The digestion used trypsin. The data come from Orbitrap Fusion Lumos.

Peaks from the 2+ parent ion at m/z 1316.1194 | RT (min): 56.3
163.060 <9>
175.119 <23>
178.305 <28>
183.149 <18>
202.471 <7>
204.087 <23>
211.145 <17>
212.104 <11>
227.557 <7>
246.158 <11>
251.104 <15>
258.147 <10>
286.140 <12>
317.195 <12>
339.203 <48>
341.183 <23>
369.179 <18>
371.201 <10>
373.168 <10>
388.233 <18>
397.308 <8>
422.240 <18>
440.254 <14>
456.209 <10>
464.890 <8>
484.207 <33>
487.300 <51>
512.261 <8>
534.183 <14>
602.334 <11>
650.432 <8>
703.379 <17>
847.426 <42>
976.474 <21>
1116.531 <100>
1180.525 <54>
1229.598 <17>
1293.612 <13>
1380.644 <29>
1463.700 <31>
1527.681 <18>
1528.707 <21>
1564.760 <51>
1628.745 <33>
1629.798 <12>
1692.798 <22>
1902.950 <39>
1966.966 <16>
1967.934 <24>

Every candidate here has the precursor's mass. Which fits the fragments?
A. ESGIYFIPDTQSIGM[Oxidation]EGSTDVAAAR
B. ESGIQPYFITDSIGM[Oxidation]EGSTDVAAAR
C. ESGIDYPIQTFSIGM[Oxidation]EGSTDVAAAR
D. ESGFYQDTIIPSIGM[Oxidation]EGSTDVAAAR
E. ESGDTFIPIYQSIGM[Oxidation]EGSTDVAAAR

C

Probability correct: 99%
Ion assignments:
- y1, 175.119
- y2, 246.158
- int SGI, 258.147
- int GID, 286.140
- y3, 317.195
- int PIQ, 339.203
- b4-H2O, 369.179
- y4-NH3, 371.201
- y4, 388.233
- int PIQT, 440.254
- b5-H2O, 484.207
- y5, 487.300
- y6, 602.334
- y7, 703.379
- y9, 847.426
- y10, 976.474
- y12-CH4SO, 1116.531
- y12, 1180.525
- y13, 1293.612
- y14, 1380.644
- y15, 1527.681
- y16-CH4SO, 1564.760
- y16, 1628.745
- y19-CH4SO, 1902.950
- y19, 1966.966